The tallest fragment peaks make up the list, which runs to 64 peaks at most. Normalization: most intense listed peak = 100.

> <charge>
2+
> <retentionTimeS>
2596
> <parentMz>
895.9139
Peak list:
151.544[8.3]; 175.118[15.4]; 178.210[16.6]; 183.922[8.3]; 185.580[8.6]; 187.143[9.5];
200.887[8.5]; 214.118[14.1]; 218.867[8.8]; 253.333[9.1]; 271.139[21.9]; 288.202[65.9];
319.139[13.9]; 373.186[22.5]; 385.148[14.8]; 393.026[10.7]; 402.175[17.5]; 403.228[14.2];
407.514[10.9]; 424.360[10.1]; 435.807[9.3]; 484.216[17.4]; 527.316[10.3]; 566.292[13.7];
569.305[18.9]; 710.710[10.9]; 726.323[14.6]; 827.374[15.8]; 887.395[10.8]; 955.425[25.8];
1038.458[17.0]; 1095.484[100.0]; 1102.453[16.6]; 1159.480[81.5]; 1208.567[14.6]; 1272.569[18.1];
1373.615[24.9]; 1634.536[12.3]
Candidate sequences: {"VNGFTIGM(+15.99)QTC(+57.02)YDLR": "99%"}
Mods: oxidation on M8 and carbamidomethylation on C11; Calculated monoisotopic mass: 1789.8127 Da; Error: +0.3 ppm; Matched intensity: 67%; Bond coverage: 13 of 14; From protein: Nitrilase/cyanide hydratase and apolipoprotein N-acyltransferase (MSMEG_3347, A0QXL6); Organism: Mycolicibacterium smegmatis; Order taken from the database: V1-N2
Fragment annotation:
175.118	y1
214.118	b2
271.139	b3
288.202	y2
319.139	int NGF
403.228	y3
566.292	y4
726.323	y5
827.374	y6
887.395	precursor-NH3²⁺
955.425	y7
1038.458	y8-CH4SO
1095.484	y9-CH4SO
1102.453	y8
1159.480	y9
1208.567	y10-CH4SO
1272.569	y10
1373.615	y11

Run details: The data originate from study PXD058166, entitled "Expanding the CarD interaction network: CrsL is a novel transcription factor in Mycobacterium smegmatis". The specimen is from Mycolicibacterium smegmatis. Sample conditions: material: cells; genotype: CarD-FLAG; treatment: anhydrotetracycline induction; dose: 1 ng/mL anhydrotetracycline; time: stationary phase (24 h); medium: Middlebrook 7H9 with 0.2% glycerol and 0.05% Tween 80; extract: anti-FLAG immunoprecipitation eluate. Digestion was done with trypsin. Fragment spectra were generated by HCD and measured on Orbitrap Fusion Lumos.